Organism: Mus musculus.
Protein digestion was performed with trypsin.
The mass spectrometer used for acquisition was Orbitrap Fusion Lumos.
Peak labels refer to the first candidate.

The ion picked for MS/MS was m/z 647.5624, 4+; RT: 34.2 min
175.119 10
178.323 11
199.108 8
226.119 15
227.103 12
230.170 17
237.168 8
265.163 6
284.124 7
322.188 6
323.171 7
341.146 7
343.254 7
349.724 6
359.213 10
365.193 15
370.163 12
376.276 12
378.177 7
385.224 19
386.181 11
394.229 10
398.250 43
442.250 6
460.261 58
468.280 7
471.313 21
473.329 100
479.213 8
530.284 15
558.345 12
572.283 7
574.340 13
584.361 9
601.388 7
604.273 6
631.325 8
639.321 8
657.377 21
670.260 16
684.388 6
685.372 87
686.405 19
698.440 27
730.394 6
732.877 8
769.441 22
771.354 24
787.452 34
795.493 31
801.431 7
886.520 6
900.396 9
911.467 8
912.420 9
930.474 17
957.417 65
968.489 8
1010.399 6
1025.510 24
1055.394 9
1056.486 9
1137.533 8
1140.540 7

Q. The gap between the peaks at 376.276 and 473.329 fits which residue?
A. The distance between the peaks is 97.053, which fits the residue mass of proline (P), 97.053.

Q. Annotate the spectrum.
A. 376.276 y(1) +K[+229.1629], 473.329 y(2) +P, 237.168 y(2)++, 601.388 y(3) +Q, 698.440 y(4) +P, 349.724 y(4)++, 795.493 y(5) +P, 398.250 y(5)++, 359.213 b(1) +[+229.1629]-E, 460.261 b(2) +T, 685.372 b(4) +PQ, 911.467 b(6) +PE, 968.489 b(7) +G, 1025.510 b(8) +G, 584.361 y(3)-NH3, 468.280 y(7)-H3PO4++, 732.877 y(12)-H3PO4++, 442.250 b(2)-H2O, 657.377 a(4), 199.108 TP internal, 226.119 PQ internal, 227.103 PE internal, 284.124 PEG internal, 323.171 PQP internal, 341.146 PEGG internal, 230.170 whole tag

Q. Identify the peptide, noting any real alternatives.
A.
  [+229.1629]-ETPQPEGGPPS[+79.9663]PAGT[+79.9663]PPQPK[+229.1629] | secure, 99%

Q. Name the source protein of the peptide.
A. Junctophilin-2 (Jph2, Q9ET78), residues 469 to 488.

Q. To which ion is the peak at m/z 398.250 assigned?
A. m/z 398.250 is identified as y(5)++, representing the last 5 residues (PPQPK), charge 2+.